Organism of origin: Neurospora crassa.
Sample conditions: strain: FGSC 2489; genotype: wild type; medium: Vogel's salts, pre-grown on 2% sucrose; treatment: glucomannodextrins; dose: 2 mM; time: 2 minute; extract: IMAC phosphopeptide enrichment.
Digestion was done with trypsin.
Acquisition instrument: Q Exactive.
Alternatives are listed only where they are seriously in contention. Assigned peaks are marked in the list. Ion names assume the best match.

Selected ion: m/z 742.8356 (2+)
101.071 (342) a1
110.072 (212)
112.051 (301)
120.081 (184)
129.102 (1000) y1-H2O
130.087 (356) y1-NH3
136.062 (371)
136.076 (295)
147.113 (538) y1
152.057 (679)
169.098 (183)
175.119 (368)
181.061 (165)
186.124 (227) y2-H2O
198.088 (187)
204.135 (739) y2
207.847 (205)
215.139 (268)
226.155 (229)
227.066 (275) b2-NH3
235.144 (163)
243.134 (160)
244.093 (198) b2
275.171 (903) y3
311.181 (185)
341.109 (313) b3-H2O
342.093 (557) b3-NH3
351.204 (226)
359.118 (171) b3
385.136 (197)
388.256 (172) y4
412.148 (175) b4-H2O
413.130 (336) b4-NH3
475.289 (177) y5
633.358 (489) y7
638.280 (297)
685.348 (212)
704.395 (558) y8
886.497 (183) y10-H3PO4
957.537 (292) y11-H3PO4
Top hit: QDDAAS[+79.9663]LAGTSIAGK - 99%
Modified residues: phosphorylation on S6 | Elemental formula: C57H98N17O27P | Calculated monoisotopic mass: 1483.6556 Da | Error: +0.7 ppm | Matched intensity: 61% | Bonds covered: 9 of 14 | From protein: Tubulin-specific chaperone (NCU09139, Q7S2L0) | Residues: 559-573 | Organism: Neurospora crassa